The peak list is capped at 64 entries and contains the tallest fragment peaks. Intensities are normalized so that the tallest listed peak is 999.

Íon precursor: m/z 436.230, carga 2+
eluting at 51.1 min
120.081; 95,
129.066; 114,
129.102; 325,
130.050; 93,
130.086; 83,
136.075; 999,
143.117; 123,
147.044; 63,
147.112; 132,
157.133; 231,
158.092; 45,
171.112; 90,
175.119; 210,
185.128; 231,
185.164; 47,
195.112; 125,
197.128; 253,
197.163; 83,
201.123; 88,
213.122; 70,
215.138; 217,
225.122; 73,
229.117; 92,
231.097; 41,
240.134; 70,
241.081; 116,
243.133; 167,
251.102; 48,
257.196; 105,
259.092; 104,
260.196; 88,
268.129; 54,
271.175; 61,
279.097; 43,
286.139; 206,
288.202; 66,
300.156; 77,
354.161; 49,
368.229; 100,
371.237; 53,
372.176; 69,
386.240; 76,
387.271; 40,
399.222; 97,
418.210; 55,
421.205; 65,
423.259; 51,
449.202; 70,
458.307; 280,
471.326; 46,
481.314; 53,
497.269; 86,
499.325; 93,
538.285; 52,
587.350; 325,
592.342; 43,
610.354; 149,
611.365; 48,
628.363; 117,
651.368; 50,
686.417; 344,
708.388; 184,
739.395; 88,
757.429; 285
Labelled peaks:
| m/z | ion |
|---|---|
| 147.11 | y(1) |
| 260.20 | y(2) |
| 423.26 | y(3) |
| 538.29 | y(4) |
| 651.37 | y(5) |
| 708.39 | y(6) |
| 449.20 | b(4) |
| 129.10 | y(1)-H2O |
| 130.09 | y(1)-NH3 |
| 421.21 | a(4) |
| 286.14 | internal GLD |
| 136.08 | immonium Y |
Interpretation: YGLDYLK, high, 99%
Calculated monoisotopic mass: 870.4487 Da | Share of listed intensity explained: 28% | Backbone bonds with an ion: 6 of 6 | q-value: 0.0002 | Protein: FYVE, RhoGEF and PH domain-containing protein 6 (Fgd6, Q69ZL1) | Location: 1229-1235 | Precursor neutral mass: 870.445 Da

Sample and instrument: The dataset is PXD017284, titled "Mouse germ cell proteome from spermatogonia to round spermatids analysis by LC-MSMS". Sample: Mus musculus. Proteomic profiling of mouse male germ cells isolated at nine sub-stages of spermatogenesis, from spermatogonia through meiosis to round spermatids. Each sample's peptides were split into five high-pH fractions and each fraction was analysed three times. Experimental condition: material: male germ cells; fraction: fraction 3. The protease used was trypsin. Fragmentation by HCD; spectra measured on Q Exactive HF.